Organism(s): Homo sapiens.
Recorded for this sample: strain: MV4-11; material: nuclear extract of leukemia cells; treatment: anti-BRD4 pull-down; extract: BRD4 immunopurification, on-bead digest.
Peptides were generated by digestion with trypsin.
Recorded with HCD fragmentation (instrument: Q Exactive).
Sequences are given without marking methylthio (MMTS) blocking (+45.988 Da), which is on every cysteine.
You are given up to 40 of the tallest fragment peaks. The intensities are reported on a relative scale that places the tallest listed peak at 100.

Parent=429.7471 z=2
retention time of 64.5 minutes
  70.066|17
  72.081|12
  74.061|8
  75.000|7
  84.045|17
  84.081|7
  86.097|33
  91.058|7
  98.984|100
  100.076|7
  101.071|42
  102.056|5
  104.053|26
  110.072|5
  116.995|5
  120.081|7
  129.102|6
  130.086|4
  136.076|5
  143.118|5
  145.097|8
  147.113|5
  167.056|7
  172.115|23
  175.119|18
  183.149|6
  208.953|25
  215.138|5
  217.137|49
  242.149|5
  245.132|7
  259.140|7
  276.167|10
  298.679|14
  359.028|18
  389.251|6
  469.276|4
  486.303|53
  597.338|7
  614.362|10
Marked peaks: 175.119 (y1), 276.167 (y2), 389.251 (y3), 486.303 (y4), 614.362 (y5), 245.132 (b2), 259.140 (y2-NH3), 469.276 (y4-NH3), 597.338 (y5-NH3), 298.679 (y5-H2O^2), 217.137 (a2), 215.138 (int(IT)), 242.149 (int(LQ)), 70.066 (imm. P), 74.061 (imm. T), 84.045 (imm. Q-NH3), 86.097 (imm. L/I), 101.071 (imm. Q), 104.053 (imm. M)
Likeliest peptide: MLQPITR 99%
Mods: none
Formula: C37H67N11O10S
Theoretical neutral mass: 857.4793 Da
Error: +0.4 ppm
Source protein: Serine-protein kinase ATM (ATM, Q13315)
Location: 2026-2032
Species: Homo sapiens
Precursor neutral mass: 857.480 Da